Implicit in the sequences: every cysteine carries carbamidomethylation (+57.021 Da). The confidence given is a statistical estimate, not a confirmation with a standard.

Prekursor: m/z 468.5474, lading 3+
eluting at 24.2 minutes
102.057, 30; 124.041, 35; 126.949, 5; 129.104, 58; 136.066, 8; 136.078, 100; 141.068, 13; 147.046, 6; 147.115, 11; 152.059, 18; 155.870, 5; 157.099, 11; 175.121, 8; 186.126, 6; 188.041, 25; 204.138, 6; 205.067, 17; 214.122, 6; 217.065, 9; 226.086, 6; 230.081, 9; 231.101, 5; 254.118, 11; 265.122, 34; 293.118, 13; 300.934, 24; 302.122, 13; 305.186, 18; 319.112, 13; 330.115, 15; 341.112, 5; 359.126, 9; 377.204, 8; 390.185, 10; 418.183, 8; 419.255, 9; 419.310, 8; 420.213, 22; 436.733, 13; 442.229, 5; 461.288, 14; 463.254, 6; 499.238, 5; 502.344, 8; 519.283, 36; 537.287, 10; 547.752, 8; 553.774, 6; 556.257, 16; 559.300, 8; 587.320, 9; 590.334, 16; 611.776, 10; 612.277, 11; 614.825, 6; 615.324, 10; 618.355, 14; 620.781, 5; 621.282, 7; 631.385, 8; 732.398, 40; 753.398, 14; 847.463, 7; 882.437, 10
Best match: YENDEYESAKR
Probability correct: 99%
Error: +14.4 ppm | Matched intensity: 35% | Bond coverage: 8 of 10 | Measured neutral mass: 1402.620 Da | Order not shown by the fragments: S8-K10
Assigned peaks:
136.078: imm Y
265.122: a2
102.057: imm E
590.334: y5
556.257: y9^2
753.398: y6
461.288: y4
293.118: b2
612.277: y10-17^2
882.437: y7
611.776: y10-18^2
359.126: internal-END
547.752: y9-17^2
377.204: y6^2
175.121: y1
621.282: y10^2 M+1
620.781: y10^2
341.112: internal-END-18
499.238: y8^2

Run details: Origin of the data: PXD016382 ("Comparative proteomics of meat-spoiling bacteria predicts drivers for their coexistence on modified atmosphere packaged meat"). enzyme=trypsin. Data were collected with HCD fragmentation on Q Exactive HF-X.